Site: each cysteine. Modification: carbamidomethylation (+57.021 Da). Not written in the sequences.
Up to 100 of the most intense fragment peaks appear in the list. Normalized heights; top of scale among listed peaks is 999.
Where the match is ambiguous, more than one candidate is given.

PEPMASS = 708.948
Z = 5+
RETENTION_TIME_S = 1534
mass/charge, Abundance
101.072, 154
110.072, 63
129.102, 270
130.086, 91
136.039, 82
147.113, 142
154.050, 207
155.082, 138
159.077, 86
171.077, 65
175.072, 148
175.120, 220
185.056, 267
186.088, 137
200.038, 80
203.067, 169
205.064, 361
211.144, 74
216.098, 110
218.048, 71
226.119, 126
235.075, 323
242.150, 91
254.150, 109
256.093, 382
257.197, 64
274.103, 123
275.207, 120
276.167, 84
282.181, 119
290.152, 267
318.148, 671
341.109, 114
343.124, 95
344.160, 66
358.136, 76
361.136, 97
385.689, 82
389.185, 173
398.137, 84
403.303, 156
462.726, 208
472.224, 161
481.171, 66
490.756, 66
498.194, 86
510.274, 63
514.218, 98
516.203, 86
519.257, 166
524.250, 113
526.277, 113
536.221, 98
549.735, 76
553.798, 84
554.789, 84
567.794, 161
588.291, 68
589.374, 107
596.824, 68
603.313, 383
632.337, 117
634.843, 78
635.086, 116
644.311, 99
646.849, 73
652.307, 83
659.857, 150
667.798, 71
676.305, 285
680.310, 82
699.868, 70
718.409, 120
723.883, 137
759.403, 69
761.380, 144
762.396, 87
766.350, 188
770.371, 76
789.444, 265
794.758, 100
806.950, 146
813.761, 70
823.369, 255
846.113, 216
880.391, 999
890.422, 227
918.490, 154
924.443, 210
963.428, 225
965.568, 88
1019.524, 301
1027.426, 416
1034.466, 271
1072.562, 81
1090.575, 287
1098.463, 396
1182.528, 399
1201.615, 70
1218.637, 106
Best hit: DSASQGTGQGDPGPAAGHHAQPLALQATEAEADKKK selected as M+1 [good, 90%]
PTMs: none
Matched intensity: 29%
Bonds covered: 18 of 35
From protein: Centrosomal protein of 152 kDa (CEP152, O94986)
Neutral mass: 3539.704 Da (M+1 peak)
Identified fragments: 101.07 -> imm Q, 110.07 -> imm H, 129.10 -> y1-H2O+, 130.09 -> y1-NH3+, 147.11 -> y1+, 175.07 -> a2+, 185.06 -> b2-H2O+, 203.07 -> b2+, 216.10 -> int(GTG), 226.12 -> int(GPA), 256.09 -> b3-H2O+, 257.20 -> y2-H2O+, 274.10 -> b3+, 275.21 -> y2+, 282.18 -> int(PLA), 343.12 -> b4-H2O+, 358.14 -> int(GQGD), 361.14 -> b4+, 403.30 -> y3+, 510.27 -> y9++, 589.37 -> y5+, 718.41 -> y6+, 762.40 -> y22+++, 789.44 -> y7+, 794.76 -> y23+++, 806.95 -> y15++, 813.76 -> y24+++, 846.11 -> y25+++, 918.49 -> y8+, 1072.56 -> y10-H2O+, 1090.58 -> y10+, 1201.62 -> y11-NH3+, 1218.64 -> y11+

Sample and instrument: Source organism: Homo sapiens. The study identifies the protein content of purified human centrosomes. Two independently prepared centrosome fractions were analysed by nanoLC-MS/MS and their protein contents compared. Recorded for this sample: material: purified centrosomes; extract: centrosome fraction; method: nanoLC-MS/MS, Q Exactive. The protein sample was treated with trypsin for digestion. Precursor fragmentation: HCD.